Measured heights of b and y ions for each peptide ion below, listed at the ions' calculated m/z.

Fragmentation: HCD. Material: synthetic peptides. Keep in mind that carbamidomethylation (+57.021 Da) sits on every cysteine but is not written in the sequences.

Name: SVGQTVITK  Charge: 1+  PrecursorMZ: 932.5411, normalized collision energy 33
mz:147.11, y:56, ann:y1; mz:187.11, y:74, ann:b2; mz:244.13, y:14, ann:b3; mz:248.16, y:73, ann:y2; mz:361.24, y:100, ann:y3;
mz:372.19, y:49, ann:b4; mz:460.31, y:56, ann:y4; mz:473.24, y:80, ann:b5; mz:561.36, y:56, ann:y5; mz:572.30, y:60, ann:b6;
mz:685.39, y:20, ann:b7; mz:689.42, y:10, ann:y6; mz:746.44, y:56, ann:y7

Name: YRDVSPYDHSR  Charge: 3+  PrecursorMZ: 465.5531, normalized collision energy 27
mz:175.12, y:6, ann:y1; mz:200.11, y:21, ann:y3(2+); mz:218.10, y:1, ann:b3(2+); mz:257.62, y:10, ann:y4(2+); mz:262.15, y:16, ann:y2;
mz:267.64, y:1, ann:b4(2+); mz:311.15, y:15, ann:b5(2+); mz:320.17, y:3, ann:b2; mz:339.15, y:2, ann:y5(2+); mz:359.68, y:24, ann:b6(2+);
mz:387.68, y:71, ann:y6(2+); mz:399.21, y:49, ann:y3; mz:431.20, y:10, ann:y7(2+); mz:435.20, y:15, ann:b3; mz:441.21, y:2, ann:b7(2+);
mz:480.73, y:2, ann:y8(2+); mz:498.72, y:2, ann:b8(2+); mz:514.24, y:78, ann:y4; mz:534.27, y:25, ann:b4; mz:538.24, y:2, ann:y9(2+);
mz:567.25, y:4, ann:b9(2+); mz:610.77, y:1, ann:b10(2+); mz:616.29, y:1, ann:y10(2+); mz:621.30, y:100, ann:b5; mz:677.30, y:36, ann:y5;
mz:718.35, y:1, ann:b6; mz:774.35, y:27, ann:y6; mz:861.38, y:2, ann:y7; mz:881.42, y:4, ann:b7; mz:996.44, y:10, ann:b8

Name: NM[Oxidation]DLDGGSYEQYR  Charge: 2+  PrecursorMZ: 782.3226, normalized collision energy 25
mz:175.12, y:19, ann:y1; mz:262.09, y:56, ann:b2; mz:338.18, y:21, ann:y2; mz:377.11, y:51, ann:b3; mz:466.24, y:8, ann:y3;
mz:490.20, y:22, ann:b4; mz:595.28, y:11, ann:y4; mz:605.22, y:28, ann:b5; mz:758.35, y:18, ann:y5; mz:845.38, y:11, ann:y6;
mz:902.40, y:17, ann:y7; mz:959.42, y:81, ann:y8; mz:1074.45, y:100, ann:y9; mz:1187.53, y:28, ann:y10; mz:1302.56, y:47, ann:y11

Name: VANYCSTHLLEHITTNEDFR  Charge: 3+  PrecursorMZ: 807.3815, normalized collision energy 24
mz:171.11, y:22, ann:b2; mz:175.12, y:2, ann:y1; mz:285.16, y:30, ann:b3; mz:322.19, y:100, ann:y2; mz:437.21, y:3, ann:y3;
mz:448.22, y:12, ann:b4; mz:566.77, y:18, ann:y9(2+); mz:608.25, y:5, ann:b5; mz:631.29, y:9, ann:y10(2+); mz:644.80, y:4, ann:b11(2+);
mz:680.30, y:7, ann:y5; mz:687.84, y:10, ann:y11(2+); mz:713.33, y:56, ann:b12(2+); mz:744.38, y:7, ann:y12(2+); mz:769.87, y:41, ann:b13(2+);
mz:781.35, y:18, ann:y6; mz:812.91, y:16, ann:y13(2+); mz:820.40, y:11, ann:b14(2+); mz:863.43, y:11, ann:y14(2+); mz:870.92, y:2, ann:b15(2+);
mz:882.40, y:79, ann:y7; mz:906.95, y:40, ann:y15(2+); mz:927.94, y:2, ann:b16(2+); mz:933.39, y:4, ann:b8; mz:986.96, y:92, ann:y16(2+);
mz:992.47, y:5, ann:b17(2+); mz:995.48, y:28, ann:y8; mz:1046.47, y:6, ann:b9; mz:1049.98, y:89, ann:b18(2+); mz:1068.49, y:53, ann:y17(2+);
mz:1125.52, y:47, ann:y18(2+); mz:1132.54, y:7, ann:y9; mz:1159.56, y:7, ann:b10; mz:1161.03, y:15, ann:y19(2+); mz:1261.58, y:4, ann:y10;
mz:1288.60, y:15, ann:b11; mz:1374.66, y:3, ann:y11; mz:1425.66, y:4, ann:b12; mz:1538.74, y:2, ann:b13

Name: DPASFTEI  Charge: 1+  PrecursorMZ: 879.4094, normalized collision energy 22
mz:213.09, y:4, ann:b2; mz:261.14, y:5, ann:y2; mz:284.12, y:16, ann:b3; mz:362.19, y:8, ann:y3; mz:371.16, y:33, ann:b4;
mz:509.26, y:13, ann:y4; mz:518.22, y:30, ann:b5; mz:596.29, y:10, ann:y5; mz:619.27, y:85, ann:b6; mz:748.31, y:100, ann:b7

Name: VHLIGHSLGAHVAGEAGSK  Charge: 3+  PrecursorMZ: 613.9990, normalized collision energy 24
mz:147.11, y:6, ann:y1; mz:237.13, y:45, ann:b2; mz:350.22, y:25, ann:b3; mz:362.20, y:5, ann:y4; mz:428.22, y:9, ann:y9(2+);
mz:463.30, y:5, ann:b4; mz:548.27, y:5, ann:y6; mz:561.81, y:14, ann:b11(2+); mz:592.31, y:5, ann:y13(2+); mz:611.35, y:14, ann:b12(2+);
mz:619.30, y:18, ann:y7; mz:646.86, y:7, ann:b13(2+); mz:657.38, y:3, ann:b6; mz:660.84, y:6, ann:y14(2+); mz:689.35, y:36, ann:y15(2+);
mz:718.37, y:10, ann:y8; mz:739.90, y:6, ann:b15(2+); mz:745.89, y:50, ann:y16(2+); mz:802.43, y:100, ann:y17(2+); mz:855.43, y:5, ann:y9;
mz:983.49, y:3, ann:y11; mz:985.56, y:4, ann:b10

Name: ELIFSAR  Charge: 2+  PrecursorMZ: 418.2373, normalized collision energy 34
mz:175.12, y:22, ann:y1; mz:240.63, y:1, ann:y4(2+); mz:243.13, y:14, ann:b2; mz:246.16, y:7, ann:y2; mz:333.19, y:42, ann:y3;
mz:356.22, y:1, ann:b3; mz:480.26, y:100, ann:y4; mz:593.34, y:48, ann:y5; mz:706.42, y:2, ann:y6

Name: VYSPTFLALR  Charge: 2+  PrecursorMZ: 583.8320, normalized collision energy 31
mz:175.12, y:5, ann:y1; mz:263.14, y:33, ann:b2; mz:288.20, y:2, ann:y2; mz:310.20, y:1, ann:y5(2+); mz:350.17, y:11, ann:b3;
mz:359.24, y:9, ann:y3; mz:360.72, y:1, ann:y6(2+); mz:409.25, y:33, ann:y7(2+); mz:452.77, y:10, ann:y8(2+); mz:472.32, y:15, ann:y4;
mz:619.39, y:21, ann:y5; mz:720.44, y:21, ann:y6; mz:817.49, y:71, ann:y7; mz:904.53, y:100, ann:y8; mz:1067.59, y:12, ann:y9